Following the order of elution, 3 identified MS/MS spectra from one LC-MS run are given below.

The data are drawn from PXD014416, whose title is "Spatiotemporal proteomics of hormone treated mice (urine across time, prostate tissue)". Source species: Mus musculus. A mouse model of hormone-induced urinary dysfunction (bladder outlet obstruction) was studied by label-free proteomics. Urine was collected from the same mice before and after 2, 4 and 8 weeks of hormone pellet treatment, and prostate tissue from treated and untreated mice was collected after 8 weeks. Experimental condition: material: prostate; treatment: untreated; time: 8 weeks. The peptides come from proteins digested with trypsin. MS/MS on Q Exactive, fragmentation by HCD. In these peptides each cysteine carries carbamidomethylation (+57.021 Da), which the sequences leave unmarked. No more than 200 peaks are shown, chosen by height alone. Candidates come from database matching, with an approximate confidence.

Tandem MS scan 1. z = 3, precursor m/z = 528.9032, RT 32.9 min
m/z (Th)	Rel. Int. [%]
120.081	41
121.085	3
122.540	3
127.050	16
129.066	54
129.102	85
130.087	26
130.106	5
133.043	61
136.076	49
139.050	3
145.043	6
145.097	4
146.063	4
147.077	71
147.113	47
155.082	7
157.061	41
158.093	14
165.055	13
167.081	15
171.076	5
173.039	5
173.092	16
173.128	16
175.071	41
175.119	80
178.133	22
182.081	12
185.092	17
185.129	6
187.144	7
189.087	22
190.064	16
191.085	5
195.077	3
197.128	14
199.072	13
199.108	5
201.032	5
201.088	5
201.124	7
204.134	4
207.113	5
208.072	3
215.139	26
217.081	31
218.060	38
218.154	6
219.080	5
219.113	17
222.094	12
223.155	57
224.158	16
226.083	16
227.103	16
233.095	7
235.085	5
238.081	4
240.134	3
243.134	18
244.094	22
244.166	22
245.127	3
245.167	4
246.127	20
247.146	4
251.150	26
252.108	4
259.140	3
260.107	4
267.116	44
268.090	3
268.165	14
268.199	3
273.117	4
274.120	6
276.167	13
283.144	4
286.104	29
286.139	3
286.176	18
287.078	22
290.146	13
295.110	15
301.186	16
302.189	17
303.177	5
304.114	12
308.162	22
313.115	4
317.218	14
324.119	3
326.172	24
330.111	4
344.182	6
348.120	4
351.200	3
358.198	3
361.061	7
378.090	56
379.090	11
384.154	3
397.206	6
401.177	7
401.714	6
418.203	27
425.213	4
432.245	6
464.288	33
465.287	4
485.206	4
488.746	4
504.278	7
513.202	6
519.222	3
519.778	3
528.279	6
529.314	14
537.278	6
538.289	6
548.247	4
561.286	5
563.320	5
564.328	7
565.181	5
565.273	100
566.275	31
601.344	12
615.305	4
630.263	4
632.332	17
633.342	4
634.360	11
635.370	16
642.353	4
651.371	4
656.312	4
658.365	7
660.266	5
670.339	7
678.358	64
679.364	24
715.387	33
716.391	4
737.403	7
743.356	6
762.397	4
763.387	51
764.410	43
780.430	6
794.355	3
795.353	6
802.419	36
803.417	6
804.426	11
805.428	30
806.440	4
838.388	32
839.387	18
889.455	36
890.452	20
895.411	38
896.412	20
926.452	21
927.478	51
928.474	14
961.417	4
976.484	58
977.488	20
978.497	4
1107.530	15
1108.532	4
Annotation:
147.113	y1
317.218	y3
464.288	y4
601.344	y5
658.365	y6
715.387	y7
358.198	y7^2
802.419	y8
401.714	y8^2
889.455	y9
976.484	y10
488.746	y10^2
1107.530	y11
175.071	b2
129.102	y1-H2O
130.087	y1-NH3
157.061	b2-H2O
244.094	b3-H2O
147.077	a2
252.108	int GGH
286.104	int SSE-H2O
304.114	int SSE
330.111	int SEM-H2O
348.120	int SEM
120.081	imm. F
121.085	imm. F 13C
130.106	y1-H2O 13C
465.287	y4 13C
716.391	y7 13C
803.417	y8 13C
890.452	y9 13C
977.488	y10 13C
978.497	y10 13C2
1108.532	y11 13C
Sequence: SSSSEMSSSGGHFGLK
Confidence: high
Bond coverage: 11 of 15 | Taxon: Mus musculus | Measured neutral mass: 1583.688 Da | Cleavage: one end was not made by the enzyme

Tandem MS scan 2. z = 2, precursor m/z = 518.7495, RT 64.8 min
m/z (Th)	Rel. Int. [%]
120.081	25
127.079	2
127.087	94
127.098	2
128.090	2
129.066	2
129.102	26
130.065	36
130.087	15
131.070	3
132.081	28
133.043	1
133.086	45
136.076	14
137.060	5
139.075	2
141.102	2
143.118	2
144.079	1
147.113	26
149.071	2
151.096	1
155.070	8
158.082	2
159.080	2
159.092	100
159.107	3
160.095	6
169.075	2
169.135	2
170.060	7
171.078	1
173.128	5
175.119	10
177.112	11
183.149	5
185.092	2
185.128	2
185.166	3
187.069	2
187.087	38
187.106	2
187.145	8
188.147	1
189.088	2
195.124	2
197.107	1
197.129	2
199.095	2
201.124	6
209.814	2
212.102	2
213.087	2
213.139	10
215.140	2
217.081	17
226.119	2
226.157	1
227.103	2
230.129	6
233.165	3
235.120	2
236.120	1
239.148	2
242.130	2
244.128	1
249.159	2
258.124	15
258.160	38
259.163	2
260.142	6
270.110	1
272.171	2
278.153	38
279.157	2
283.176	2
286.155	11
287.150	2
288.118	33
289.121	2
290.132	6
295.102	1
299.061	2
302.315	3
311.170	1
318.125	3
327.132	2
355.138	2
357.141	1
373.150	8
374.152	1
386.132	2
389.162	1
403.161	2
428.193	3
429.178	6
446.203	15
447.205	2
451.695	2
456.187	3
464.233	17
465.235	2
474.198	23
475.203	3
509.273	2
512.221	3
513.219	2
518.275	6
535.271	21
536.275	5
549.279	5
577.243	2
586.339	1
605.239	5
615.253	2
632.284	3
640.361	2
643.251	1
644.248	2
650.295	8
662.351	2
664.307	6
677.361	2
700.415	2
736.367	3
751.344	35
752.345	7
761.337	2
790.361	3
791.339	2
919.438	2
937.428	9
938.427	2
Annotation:
147.113	y1
278.153	y2
464.233	y3
535.271	y4
650.295	y5
751.344	y6
937.428	y7
286.155	b2
129.102	y1-H2O
130.087	y1-NH3
260.142	y2-H2O
632.284	y5-H2O
258.160	a2
270.110	int TDA-H2O
288.118	int TDA
373.150	int DAW
389.162	int AWM
403.161	int WTD
474.198	int WTDA
159.092	imm. W
160.095	imm. W 13C
259.163	a2 13C
279.157	y2 13C
289.121	int TDA 13C
374.152	int DAW 13C
465.235	y3 13C
475.203	int WTDA 13C
536.275	y4 13C
752.345	y6 13C
938.427	y7 13C
Sequence: VWTDAWMK
Confidence: high
Bond coverage: 7 of 7 | Taxon: Mus musculus | Measured neutral mass: 1035.484 Da | Cleavage: one end was not made by the enzyme

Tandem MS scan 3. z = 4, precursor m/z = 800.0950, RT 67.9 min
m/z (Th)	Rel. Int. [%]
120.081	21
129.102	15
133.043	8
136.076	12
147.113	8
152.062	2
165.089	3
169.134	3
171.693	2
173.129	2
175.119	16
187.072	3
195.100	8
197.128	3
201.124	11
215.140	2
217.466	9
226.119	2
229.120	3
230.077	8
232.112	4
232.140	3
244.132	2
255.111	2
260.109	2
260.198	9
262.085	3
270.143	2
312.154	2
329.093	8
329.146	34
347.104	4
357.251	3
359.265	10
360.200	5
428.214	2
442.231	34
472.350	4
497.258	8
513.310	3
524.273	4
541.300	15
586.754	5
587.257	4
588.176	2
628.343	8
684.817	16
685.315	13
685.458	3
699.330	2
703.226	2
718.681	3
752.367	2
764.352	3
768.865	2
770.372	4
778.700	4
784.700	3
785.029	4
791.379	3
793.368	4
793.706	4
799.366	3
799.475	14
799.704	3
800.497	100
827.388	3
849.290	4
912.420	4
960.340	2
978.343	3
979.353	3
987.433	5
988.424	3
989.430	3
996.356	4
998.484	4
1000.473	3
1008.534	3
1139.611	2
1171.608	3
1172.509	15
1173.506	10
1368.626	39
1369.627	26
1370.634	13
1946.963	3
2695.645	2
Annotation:
175.119	y1
232.140	y2
360.200	y3
497.258	y4
770.372	y6
827.388	y7
987.433	y8
1172.509	y10
586.754	y10^2
1368.626	y12
684.817	y12^2
187.072	b2
347.104	b3
849.290	b8
996.356	b9
329.093	b3-H2O
978.343	b9-H2O
120.081	imm. F
133.043	imm. C(cam)
587.257	y10^2 13C
685.315	y12^2 13C
979.353	b9-H2O 13C
1173.506	y10 13C
1369.627	y12 13C
1370.634	y12 13C2
Sequence: EGCVCDAGFVLSGDTCVPVGQCGCLHQGR as its M+2 isotope
Confidence: fairly high
Bond coverage: 13 of 28 | Taxon: Mus musculus | Measured neutral mass: 3196.351 Da (M+2 peak)